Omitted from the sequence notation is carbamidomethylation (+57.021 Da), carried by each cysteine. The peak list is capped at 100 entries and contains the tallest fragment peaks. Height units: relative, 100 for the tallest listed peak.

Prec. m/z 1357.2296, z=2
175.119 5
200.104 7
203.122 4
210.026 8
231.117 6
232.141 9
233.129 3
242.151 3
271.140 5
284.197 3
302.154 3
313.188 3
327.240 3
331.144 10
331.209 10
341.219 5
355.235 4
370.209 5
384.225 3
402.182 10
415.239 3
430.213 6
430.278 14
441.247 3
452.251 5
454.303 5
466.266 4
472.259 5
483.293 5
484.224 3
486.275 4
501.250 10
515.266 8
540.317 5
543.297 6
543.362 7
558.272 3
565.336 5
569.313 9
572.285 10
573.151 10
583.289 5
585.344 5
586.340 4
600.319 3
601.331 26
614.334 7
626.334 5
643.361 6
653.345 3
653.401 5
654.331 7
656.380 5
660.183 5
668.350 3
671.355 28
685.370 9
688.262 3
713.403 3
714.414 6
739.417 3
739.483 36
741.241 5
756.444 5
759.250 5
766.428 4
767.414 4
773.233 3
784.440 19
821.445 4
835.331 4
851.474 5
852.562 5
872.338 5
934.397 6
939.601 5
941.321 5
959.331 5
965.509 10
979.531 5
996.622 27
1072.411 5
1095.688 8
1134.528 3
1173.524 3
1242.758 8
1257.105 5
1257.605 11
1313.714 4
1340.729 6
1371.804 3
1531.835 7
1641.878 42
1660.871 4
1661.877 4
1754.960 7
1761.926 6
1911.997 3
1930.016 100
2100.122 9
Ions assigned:
- y1 +R, 175.12
- y2 +G, 232.14
- y3 +V, 331.21
- y4 +V, 430.28
- y5 +I, 543.36
- y7 +PV, 739.48
- y8 +L, 852.56
- y9 +S, 939.60
- y10 +G, 996.62
- y11 +V, 1095.69
- y12 +F, 1242.76
- y13 +E, 1371.80
- y14 +C, 1531.84
- y15 +E, 1660.87
- y16 +T, 1761.93
- y18 +PA, 1930.02
- y18²⁺, 965.51
- y20 +GI, 2100.12
- b2 +VM, 231.12
- b3 +A, 302.15
- b4 +Q, 430.21
- b5 +A, 501.25
- b6 +L, 614.33
- b7 +G, 671.36
- b8 +I, 784.44
- y18-H2O, 1912.00
- b5-NH3, 484.22
- b7-H2O, 653.35
- b7-NH3, 654.33
- b8-NH3, 767.41
- a2, 203.12
- a6, 586.34
- a7, 643.36
- a8, 756.44
- internal AQ, 200.10
- internal ALG, 242.15
- internal AQA, 271.14
- internal LGI, 284.20
- internal QAL, 313.19
- internal MAQ, 331.14
- internal ALGI, 355.24
- internal QALG, 370.21
- internal AQAL, 384.23
- internal MAQA, 402.18
- internal PATECE, 688.26
- y15 isotope, 1661.88
Possible identities:
1. VMAQALGIPATECEFVGSLPVIVVGR 0.99
Elemental formula: C121H201N31O35S2
Calculated mass: 2712.4343 Da
Precursor error: +3.8 ppm
Share of listed intensity explained: 58%
From protein: Lysophospholipid acyltransferase LPCAT4 (LPCAT4, Q643R3)
Organism: Homo sapiens

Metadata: The sample derives from Homo sapiens. Conditions of this sample: material: bladder tissue; method: LC-MS/MS, Q Exactive HF. The peptides result from digestion with trypsin. Fragmentation method: HCD.